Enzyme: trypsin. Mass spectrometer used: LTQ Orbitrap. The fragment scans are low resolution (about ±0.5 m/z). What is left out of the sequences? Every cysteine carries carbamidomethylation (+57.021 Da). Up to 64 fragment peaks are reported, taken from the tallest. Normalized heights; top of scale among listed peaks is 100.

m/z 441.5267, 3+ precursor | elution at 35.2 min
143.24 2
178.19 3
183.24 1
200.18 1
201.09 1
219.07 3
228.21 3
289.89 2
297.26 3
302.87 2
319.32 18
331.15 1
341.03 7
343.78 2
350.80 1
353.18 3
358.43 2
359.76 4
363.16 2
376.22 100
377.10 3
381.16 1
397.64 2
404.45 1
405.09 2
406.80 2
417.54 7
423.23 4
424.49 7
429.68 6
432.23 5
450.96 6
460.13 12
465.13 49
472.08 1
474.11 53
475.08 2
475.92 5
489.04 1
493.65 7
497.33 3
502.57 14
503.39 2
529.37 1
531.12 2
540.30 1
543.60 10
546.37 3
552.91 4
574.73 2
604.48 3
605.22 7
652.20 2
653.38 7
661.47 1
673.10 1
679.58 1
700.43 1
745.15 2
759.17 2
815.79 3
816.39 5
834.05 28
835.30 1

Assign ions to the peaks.
y3 at 319.32; y4 at 376.22; y6 at 546.37; y8++ at 359.76; y9++ at 424.49; y10++ at 460.13; y12++ at 552.91; b2 at 219.07; b4 at 405.09; b6 at 605.22; b9 at 834.05; b10++ at 474.11; b11++ at 502.57; y12-H2O++ at 543.60; b10-H2O++ at 465.13; y4 13C at 377.10

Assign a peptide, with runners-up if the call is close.
1. SMADAEGDGLGGSR 99%